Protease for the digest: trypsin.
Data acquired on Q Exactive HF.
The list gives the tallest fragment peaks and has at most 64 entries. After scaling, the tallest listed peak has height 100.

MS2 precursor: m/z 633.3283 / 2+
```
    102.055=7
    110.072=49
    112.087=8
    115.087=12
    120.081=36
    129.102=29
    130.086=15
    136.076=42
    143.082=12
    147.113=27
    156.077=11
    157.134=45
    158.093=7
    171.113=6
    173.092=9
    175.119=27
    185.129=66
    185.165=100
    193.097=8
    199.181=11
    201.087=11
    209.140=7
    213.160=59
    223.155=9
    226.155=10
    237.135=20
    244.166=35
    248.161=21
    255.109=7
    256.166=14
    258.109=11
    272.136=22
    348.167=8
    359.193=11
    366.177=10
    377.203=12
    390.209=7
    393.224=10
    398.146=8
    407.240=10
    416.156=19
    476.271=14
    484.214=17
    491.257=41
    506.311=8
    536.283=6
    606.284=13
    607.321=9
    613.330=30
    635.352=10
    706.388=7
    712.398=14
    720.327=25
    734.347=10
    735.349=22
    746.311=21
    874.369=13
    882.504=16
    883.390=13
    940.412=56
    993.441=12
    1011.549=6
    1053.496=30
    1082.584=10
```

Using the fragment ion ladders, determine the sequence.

Precursor record: m/z 633.3283 | charge 2+ | neutral mass 1264.642 Da.

y ions, from the C-terminus, starting at water plus a proton (19.018):
y1 175.119: +156.101 = R
y3 390.209: +215.090 = a mass that would fit N + T, or Q + S
y4 491.257: +101.048 = T
y5 606.284: +115.027 = D
y6 720.327: +114.043 = N
y7 883.390: +163.063 = Y
y8 940.412: +57.022 = G
y9 1053.496: +113.084 = L/I
Gap from the last y ion to MH+: 212.15 = a mass that would fit L/I + V

From these steps alone: [212.15]LGYNDT[215.090]R. Leu and Ile weigh the same, so both are written L.

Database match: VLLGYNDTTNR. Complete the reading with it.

- VL: calculated 212.152, observed 212.15
- TN: calculated 215.091, observed 215.090
Calculated mass 1264.641 Da; observed 1264.642 Da.

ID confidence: 0.99
Interpreted peaks:
mz,ion
112.09,imm(R-NH3)
136.08,imm(Y)
158.09,y1-NH3
175.12,y1
185.17,a2
213.16,b2
272.14,y2-NH3
390.21,y3
491.26,y4
606.28,y5
720.33,y6
883.39,y7
940.41,y8
1053.50,y9